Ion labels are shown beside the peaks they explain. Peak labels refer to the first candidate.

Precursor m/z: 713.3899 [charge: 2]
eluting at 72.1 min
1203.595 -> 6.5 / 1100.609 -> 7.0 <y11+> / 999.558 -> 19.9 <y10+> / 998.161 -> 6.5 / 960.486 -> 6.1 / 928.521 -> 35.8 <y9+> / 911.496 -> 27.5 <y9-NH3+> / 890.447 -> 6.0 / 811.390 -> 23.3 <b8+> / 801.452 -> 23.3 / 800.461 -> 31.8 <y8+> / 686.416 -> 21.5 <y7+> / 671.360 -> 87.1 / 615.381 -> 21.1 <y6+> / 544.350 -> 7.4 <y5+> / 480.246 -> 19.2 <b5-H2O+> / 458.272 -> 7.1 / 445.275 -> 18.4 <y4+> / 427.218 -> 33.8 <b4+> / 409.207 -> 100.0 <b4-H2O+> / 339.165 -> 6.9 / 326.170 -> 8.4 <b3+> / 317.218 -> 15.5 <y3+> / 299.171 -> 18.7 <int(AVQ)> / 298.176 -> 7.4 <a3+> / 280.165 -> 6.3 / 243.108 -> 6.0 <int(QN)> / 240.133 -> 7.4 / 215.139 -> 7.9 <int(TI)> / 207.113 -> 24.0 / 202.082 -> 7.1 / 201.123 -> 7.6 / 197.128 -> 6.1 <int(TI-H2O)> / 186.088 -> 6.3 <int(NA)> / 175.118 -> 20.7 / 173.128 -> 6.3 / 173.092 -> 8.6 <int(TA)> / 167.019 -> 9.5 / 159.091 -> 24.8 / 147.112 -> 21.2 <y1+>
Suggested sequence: (pyro)-QTITAQNAAVQAVK
Confidence: almost certain, 99%
Modifications: cyclisation to pyroglutamate on the N-terminus; Theoretical neutral mass: 1424.7623 Da; Backbone bonds with an ion: 10 of 13; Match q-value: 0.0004; Taxon: Rattus norvegicus; Residues the ladder does not order: Q1-I3, A12-V13

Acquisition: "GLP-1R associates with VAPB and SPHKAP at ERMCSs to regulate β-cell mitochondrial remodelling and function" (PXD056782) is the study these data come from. Species of origin: Rattus norvegicus. Experimental condition: material: beta cell line (insulinoma cells); extract: anti-FLAG co-immunoprecipitate, on-bead tryptic digest. The peptides result from digestion with trypsin. Recorded with HCD fragmentation (instrument: Q Exactive).